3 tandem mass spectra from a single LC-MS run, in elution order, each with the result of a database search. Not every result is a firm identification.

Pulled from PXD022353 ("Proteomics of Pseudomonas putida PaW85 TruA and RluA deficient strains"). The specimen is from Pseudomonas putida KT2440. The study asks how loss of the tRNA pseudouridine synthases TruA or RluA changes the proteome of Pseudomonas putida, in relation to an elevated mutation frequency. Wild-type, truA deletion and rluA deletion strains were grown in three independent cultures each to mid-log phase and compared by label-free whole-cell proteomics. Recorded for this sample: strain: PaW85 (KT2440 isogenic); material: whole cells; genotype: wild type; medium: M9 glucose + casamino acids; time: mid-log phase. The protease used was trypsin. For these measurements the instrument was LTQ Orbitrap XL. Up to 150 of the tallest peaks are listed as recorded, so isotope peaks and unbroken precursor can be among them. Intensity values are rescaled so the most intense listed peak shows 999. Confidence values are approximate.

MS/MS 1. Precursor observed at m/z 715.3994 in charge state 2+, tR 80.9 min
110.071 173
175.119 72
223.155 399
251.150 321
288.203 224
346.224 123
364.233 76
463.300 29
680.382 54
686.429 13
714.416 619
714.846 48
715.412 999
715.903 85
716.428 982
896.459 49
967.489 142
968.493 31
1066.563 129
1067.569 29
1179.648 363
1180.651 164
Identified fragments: 223.155 a2, 1179.648 y11, 251.150 b2, 110.071 imm H, 1180.651 y11+i, 967.489 y9, 1066.563 y10, 346.224 b3-H2O, 364.233 b3, 175.119 y1, 680.382 y6, 896.459 y8, 968.493 y9+i, 1067.569 y10+i, 463.300 b4
Top hit: HILVATDLSPHAR
Confidence: confident, 99%
Other possibilities: none found

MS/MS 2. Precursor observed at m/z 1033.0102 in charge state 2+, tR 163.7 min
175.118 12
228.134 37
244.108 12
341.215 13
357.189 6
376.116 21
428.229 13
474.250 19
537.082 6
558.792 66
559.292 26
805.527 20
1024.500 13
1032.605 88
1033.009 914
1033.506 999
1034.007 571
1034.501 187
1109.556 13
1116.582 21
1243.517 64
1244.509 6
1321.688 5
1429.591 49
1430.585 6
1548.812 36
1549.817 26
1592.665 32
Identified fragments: 1033.506 parent(2+)+i, 1033.009 parent(2+), 1034.007 parent(2+)+2i, 1034.501 parent(2+)+3i, 558.792 y10(2+), 559.292 y10(2+)+i, 1116.582 y10, 474.250 y4, 1024.500 parent-NH3(2+), 428.229 b4, 175.118 y1, 244.108 b2, 357.189 b3
Top hit: GWLAVSGYDVQMGARPMAR
Confidence: probable, 90%
Other possibilities: none found

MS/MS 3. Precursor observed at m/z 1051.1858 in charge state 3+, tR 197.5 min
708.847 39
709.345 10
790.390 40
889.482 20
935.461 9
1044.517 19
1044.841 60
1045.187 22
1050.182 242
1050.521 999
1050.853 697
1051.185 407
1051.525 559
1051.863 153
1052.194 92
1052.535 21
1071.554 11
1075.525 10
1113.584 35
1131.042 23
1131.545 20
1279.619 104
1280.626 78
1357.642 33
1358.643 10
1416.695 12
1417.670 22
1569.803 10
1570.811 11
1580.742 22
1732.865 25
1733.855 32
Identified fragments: 1051.525 parent(3+)+i, 1051.185 parent(3+), 1051.863 parent(3+)+2i, 1279.619 y13, 1052.194 parent(3+)+3i, 1280.626 y13+i, 790.390 y8, 708.847 y14(2+), 889.482 y9, 1416.695 y14, 709.345 y14(2+)+i, 1075.525 y11
Top hit: RYPAVNASIDGTDIVYHGFADVGVAVSSDR
Confidence: possible, 60%
Other possibilities: none found